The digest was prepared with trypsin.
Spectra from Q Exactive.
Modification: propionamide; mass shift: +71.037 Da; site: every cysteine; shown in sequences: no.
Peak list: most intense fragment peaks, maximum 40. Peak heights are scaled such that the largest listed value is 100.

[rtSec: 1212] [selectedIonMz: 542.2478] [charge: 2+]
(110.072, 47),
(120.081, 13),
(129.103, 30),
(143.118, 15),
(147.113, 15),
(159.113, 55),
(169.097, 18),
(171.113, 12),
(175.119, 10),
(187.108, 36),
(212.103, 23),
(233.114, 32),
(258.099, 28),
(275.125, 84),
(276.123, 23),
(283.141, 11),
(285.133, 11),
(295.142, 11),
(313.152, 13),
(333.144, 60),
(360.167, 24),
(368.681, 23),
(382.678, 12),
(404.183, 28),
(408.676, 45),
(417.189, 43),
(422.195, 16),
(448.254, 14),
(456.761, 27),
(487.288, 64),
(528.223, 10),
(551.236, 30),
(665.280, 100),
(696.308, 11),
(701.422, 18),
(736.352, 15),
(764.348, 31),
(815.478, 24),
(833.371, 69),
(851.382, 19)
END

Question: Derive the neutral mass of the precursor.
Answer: Using (m/z − 1.00728) × 2, the mass is 1082.481 Da.

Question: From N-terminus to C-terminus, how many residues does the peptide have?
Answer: Residues: 9.

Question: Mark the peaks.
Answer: 233.114 y2 +VD, 275.125 b2 +HH, 422.195 b3 +F, 551.236 b4 +E, 276.123 b4++, 665.280 b5 +N, 333.144 b5++, 764.348 b6 +V, 382.678 b6++, 851.382 b7 +S, 404.183 b3-H2O, 833.371 b7-H2O, 417.189 b7-H2O++, 736.352 a6, 159.113 VS-CO internal, 169.097 VS-H2O internal, 187.108 VS internal, 285.133 HF internal, 528.223 HFEN internal, 110.072 Imm-H, 120.081 Imm-F

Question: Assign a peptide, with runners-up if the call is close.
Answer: HHFENVSVD - 0.99

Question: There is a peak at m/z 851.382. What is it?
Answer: At m/z 851.382 the ion is b7, which denotes the first 7 residues (HHFENVS), charge 1+.

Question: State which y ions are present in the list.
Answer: y2.

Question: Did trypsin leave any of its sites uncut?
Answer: The peptide contains none.